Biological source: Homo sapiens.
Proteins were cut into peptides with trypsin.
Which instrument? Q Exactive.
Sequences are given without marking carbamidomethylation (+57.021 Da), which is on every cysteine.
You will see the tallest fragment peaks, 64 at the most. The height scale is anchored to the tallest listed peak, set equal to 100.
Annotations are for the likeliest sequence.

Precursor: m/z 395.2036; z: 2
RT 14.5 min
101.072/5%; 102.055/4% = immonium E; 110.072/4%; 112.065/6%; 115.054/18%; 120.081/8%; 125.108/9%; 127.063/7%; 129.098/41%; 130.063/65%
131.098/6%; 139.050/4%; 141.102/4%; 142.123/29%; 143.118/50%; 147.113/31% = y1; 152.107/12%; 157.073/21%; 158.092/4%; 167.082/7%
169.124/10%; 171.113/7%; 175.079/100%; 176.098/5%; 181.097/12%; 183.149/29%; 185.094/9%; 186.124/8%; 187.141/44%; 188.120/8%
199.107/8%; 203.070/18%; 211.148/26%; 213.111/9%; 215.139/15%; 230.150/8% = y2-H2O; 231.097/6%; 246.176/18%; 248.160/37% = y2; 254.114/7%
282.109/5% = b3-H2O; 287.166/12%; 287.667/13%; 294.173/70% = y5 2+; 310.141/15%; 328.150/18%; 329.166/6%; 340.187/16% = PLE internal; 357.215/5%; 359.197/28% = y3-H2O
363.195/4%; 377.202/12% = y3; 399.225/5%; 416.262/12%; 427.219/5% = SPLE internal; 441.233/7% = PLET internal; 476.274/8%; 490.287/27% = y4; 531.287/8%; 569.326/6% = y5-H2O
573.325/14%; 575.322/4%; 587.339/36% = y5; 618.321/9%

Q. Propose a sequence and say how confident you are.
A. DSPLETK 0.99

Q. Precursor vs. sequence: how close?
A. Computed m/z 395.2031, giving +1.3 ppm error.

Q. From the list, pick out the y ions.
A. y1, y2, y3, y4 and y5.

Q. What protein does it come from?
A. DNA-dependent protein kinase catalytic subunit (PRKDC, P78527), residues 1636 to 1642.